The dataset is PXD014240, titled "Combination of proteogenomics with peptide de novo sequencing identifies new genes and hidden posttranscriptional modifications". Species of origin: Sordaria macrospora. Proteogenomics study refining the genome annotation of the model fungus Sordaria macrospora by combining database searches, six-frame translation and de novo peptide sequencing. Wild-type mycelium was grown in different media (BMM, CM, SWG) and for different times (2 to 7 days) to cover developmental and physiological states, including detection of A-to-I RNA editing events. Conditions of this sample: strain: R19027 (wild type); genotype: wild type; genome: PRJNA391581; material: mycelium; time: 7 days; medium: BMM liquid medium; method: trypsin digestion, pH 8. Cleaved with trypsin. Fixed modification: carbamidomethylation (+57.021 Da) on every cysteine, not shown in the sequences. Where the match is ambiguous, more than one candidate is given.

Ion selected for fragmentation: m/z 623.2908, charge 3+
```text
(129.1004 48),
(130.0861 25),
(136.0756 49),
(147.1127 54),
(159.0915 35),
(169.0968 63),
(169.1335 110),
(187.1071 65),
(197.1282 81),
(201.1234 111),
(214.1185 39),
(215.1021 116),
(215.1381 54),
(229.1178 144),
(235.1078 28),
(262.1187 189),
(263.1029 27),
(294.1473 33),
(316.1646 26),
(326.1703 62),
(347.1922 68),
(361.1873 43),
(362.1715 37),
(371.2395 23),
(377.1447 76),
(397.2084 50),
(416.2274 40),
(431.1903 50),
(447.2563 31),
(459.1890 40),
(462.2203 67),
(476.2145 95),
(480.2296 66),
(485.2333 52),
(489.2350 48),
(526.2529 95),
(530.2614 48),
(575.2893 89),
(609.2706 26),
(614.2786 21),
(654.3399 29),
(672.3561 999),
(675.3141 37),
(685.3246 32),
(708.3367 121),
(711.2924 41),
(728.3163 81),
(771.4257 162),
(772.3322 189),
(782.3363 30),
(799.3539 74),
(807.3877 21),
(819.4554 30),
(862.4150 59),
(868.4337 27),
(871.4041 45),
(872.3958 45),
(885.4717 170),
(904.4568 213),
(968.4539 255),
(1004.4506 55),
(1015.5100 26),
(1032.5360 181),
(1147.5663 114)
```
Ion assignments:
m/z 147.1127: y1 +K
m/z 294.1473: y2 +M(+15.99)
m/z 480.2296: y3 +W
m/z 609.2706: y4 +E
m/z 772.3322: y5 +Y
m/z 871.4041: y6 +V
m/z 968.4539: y7 +P
m/z 229.1178: b2 +VE
m/z 614.2786: b6
m/z 728.3163: b7 +N
m/z 799.3539: b8 +A
m/z 129.1004: y1-H2O
m/z 130.0861: y1-NH3
m/z 416.2274: y3-CH4SO
m/z 708.3367: y5-CH4SO
m/z 904.4568: y7-CH4SO
m/z 476.2145: y7-NH3++
m/z 526.2529: y8-H2O++
m/z 711.2924: b7-NH3
m/z 782.3363: b8-NH3
m/z 201.1234: a2
m/z 489.2350: int(PVYE)
m/z 675.3141: int(PVYEW)
m/z 136.0756: imm(Y)
m/z 159.0915: imm(W)
Candidate: VEVNGDNATPVYEWM(+15.99)K
How sure: 0.99
Modifications: oxidation on M15
Elemental formula: C82H122N20O28S
Cleavages seen: 11 of 15
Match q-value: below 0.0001
Protein: Glutathione peroxidase (SMACR_06594, A0A8S8ZXK0)
Location: 159-174
Order not shown by the fragments: V1-E2, V3-D6
Another precursor seems to contribute: VDFNVPLDAEK (2+), giving b2 215.1021, y3 347.1922, b3 362.1715, y4 462.2203, y6 672.3561, y7 771.4257, y8 885.4717, y9 1032.5360, y10 1147.5663